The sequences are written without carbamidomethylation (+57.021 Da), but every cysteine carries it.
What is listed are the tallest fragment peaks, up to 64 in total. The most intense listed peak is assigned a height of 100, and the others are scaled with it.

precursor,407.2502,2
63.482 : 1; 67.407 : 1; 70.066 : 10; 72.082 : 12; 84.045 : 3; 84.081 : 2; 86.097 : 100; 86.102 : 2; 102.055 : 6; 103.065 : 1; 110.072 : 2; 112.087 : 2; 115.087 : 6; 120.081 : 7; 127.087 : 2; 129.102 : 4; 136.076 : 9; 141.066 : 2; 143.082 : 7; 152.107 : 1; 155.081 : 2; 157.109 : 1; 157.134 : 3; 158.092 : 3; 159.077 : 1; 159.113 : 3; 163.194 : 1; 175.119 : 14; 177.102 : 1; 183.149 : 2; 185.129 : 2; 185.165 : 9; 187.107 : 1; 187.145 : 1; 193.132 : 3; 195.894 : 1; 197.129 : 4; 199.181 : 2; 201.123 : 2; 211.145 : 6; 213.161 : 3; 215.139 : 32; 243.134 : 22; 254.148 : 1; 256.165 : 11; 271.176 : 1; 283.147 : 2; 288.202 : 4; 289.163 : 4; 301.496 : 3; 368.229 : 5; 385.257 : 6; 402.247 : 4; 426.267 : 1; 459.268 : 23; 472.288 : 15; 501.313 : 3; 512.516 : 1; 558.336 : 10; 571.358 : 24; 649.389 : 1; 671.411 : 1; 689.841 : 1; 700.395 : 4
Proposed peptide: LEVSPLR (strong)
Formula: C36H64N10O11 | Calculated mass: 812.4756 Da | Precursor error: +12.6 ppm | Backbone bonds with an ion: 6 of 6 | Precursor neutral mass: 812.486 Da | Residues whose order the peaks leave open: none
Matched peaks: 70.066 -> imm(P), 72.082 -> imm(V), 84.045 -> imm(E-H2O), 86.097 -> imm(L/I), 102.055 -> imm(E), 112.087 -> imm(R-NH3), 157.109 -> y1-H2O, 158.092 -> y1-NH3, 159.113 -> internal-VS-CO, 175.119 -> y1, 183.149 -> internal-PL-CO, 187.107 -> internal-VS, 211.145 -> internal-PL, 215.139 -> a2, 243.134 -> b2, 271.176 -> y2-NH3, 288.202 -> y2, 368.229 -> y3-NH3, 385.257 -> y3, 472.288 -> y4, 571.358 -> y5, 700.395 -> y6
Probably mixed in: AALVGLGGR/2 at m/z 407.25, with 143.082 -> b2, 256.165 -> b3, 289.163 -> y3, 402.247 -> y4, 459.268 -> y5, 558.336 -> y6

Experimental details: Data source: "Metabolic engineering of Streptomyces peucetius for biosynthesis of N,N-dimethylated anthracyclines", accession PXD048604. Sample source (organism): Streptomyces peucetius subsp. caesius. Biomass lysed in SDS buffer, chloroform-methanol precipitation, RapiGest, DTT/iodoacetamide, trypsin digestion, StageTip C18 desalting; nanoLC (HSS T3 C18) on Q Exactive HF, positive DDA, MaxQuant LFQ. The proteins underwent trypsin digestion. The mass spectrometer used was Q Exactive HF, with HCD as the fragmentation method.